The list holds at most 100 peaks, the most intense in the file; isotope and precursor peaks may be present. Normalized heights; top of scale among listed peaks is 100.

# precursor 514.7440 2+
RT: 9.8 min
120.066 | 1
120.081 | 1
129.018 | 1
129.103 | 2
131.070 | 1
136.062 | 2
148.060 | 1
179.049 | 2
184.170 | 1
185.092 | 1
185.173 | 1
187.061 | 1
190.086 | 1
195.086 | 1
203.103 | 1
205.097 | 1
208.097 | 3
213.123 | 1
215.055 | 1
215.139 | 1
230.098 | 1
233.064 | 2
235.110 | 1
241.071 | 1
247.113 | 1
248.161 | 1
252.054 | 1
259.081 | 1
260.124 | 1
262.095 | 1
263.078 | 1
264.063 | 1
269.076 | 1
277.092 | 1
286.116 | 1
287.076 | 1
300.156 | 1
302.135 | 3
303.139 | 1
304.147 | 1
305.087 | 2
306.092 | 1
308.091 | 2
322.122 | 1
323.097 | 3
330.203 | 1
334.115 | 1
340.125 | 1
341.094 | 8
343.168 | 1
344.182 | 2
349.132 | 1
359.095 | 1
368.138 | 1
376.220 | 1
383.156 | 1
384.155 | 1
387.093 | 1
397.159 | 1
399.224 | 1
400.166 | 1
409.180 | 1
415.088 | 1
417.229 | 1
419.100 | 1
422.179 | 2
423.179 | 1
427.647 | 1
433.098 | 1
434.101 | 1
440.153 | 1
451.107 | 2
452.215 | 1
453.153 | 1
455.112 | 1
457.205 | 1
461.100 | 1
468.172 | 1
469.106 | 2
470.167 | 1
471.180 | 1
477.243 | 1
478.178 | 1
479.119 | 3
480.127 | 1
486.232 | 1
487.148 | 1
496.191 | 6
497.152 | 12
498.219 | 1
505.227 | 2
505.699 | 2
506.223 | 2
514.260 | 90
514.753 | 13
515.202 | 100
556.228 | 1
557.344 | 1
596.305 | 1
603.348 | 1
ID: GGGGGFGYQKT [0.90]
Elemental formula: C45H65N13O15 | Calculated monoisotopic mass: 1027.4723 Da | Error: +1.1 ppm | Matched intensity: 2% | Species: Homo sapiens | Observed mass: 1027.473 Da
Annotated peaks:
120.066: y1
248.161: y2
376.220: y3
596.305: y5
486.232: y10²⁺
286.116: b5
120.081: imm F

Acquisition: This one is from Homo sapiens. No enzymatic digestion preceded the measurement of these peptides. Peptide fragmentation: HCD.